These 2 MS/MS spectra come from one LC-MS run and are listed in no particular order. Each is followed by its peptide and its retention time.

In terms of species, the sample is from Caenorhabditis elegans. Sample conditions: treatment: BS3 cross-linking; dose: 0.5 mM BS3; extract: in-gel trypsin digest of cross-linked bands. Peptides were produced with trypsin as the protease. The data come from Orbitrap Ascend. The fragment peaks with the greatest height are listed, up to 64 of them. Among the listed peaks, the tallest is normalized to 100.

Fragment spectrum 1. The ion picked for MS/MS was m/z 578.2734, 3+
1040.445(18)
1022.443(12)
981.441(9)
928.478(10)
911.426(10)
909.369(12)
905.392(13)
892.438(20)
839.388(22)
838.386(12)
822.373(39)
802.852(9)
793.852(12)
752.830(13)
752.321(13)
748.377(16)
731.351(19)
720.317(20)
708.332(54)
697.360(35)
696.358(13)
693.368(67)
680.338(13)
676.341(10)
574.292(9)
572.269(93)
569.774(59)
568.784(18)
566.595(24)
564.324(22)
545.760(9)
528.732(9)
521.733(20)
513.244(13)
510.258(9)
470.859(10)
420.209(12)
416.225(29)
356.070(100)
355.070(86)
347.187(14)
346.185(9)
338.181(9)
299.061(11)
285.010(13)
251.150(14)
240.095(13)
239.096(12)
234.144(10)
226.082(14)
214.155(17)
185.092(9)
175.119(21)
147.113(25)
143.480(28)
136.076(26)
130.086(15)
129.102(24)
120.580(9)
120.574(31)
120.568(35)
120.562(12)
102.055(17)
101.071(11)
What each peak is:
- p-H2O+++, 572.269
- y5+, 693.368
- b6+, 708.332
- b7+, 822.373
- b4+, 416.225
- Y immonium, 136.076
- y1+, 147.113
- y1-H2O+, 129.102
- y4+, 564.324
- b11++, 720.317
- b8+, 1040.445
- E immonium, 102.055
- y1-NH3+, 130.086
- y5++, 347.187
- y7++, 513.244
- a6+, 680.338
- b12++, 793.852
- y5-NH3+, 676.341
- y5-H2O++, 338.181
Call: RASTYENW[Dioxidation]ENRFK
Certainty: 90%
Retention time: 26.5 min

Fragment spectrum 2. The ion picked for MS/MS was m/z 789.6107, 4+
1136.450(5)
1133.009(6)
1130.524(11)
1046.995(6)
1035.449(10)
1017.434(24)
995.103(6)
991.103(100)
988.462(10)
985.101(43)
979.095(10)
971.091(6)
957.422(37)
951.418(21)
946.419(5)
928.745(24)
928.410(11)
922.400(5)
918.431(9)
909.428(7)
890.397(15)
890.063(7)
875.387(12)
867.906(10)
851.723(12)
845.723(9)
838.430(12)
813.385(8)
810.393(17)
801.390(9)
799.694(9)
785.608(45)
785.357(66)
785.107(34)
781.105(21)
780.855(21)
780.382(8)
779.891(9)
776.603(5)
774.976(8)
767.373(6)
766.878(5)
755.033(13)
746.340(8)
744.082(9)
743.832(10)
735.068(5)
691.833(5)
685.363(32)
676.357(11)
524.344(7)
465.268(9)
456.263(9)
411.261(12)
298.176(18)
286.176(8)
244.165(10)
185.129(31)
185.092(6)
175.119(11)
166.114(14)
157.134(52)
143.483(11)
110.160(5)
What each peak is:
- y25+++, 991.103
- p-NH3++++, 785.357
- a2+, 157.134
- p-NH3++++ isotope, 785.608
- y24+++, 957.422
- p-H2O++++, 785.107
- y11++, 685.363
- b2+, 185.129
- y23+++ isotope, 928.745
- y13++, 810.393
- y22+++ isotope, 890.397
- y2++, 166.114
- y21+++, 851.723
- y11-H2O++, 676.357
- y23+++, 928.410
- y1+, 175.119
- y14++, 867.906
- y3++, 244.165
- y7++, 465.268
- y7-H2O++, 456.263
- y15++, 918.431
- y13-H2O++, 801.390
- y20+++, 813.385
- b3+, 286.176
- y15-H2O++, 909.428
- y22+++, 890.063
- y19-NH3++, 1133.009
- y12++ isotope, 767.373
- y12++, 766.878
Call: ALTSDDDRPYADTDSM[Dioxidation]PEVDLDVDRRR
Certainty: 90%
Retention time: 42.2 min